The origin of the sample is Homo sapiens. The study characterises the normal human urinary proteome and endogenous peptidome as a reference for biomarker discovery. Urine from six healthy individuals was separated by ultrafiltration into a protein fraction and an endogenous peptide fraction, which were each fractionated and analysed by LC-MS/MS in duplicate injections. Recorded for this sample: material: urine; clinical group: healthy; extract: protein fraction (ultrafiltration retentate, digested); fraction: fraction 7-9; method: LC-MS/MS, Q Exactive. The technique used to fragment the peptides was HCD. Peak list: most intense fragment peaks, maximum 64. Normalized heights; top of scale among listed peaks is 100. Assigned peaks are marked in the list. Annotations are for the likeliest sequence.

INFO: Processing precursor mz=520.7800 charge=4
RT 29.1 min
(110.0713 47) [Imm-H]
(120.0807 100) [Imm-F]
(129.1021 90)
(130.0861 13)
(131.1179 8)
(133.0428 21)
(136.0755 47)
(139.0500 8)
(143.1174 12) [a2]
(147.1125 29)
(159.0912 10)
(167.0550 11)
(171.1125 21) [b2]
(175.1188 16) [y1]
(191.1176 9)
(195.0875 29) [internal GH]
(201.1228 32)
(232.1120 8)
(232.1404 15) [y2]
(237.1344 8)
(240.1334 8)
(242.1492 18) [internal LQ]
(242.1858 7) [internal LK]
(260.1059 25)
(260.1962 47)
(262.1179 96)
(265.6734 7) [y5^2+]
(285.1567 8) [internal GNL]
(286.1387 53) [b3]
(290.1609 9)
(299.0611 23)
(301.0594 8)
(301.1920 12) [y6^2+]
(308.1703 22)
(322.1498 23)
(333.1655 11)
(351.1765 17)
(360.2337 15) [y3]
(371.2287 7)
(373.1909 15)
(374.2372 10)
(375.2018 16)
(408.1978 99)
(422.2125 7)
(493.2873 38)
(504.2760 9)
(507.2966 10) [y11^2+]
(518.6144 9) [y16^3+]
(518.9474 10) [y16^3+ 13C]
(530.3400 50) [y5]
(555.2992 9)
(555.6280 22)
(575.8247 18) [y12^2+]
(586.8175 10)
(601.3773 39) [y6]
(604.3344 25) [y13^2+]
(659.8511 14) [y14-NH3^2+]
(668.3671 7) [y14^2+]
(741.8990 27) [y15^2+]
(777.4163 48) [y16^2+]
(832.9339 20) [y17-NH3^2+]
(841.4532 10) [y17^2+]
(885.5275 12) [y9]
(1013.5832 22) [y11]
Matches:
1. IGDLQAFQGHGAGNLAGLKGR (0.99)
Elemental formula: C90H146N30O27; Theoretical neutral mass: 2079.0974 Da; Intensity explained: 45%; Backbone bonds with an ion: 15 of 20; Organism: Homo sapiens; Observed mass: 2079.091 Da; Residues whose order the peaks leave open: I1-G2, G11-A12, G13-L15, G17-L18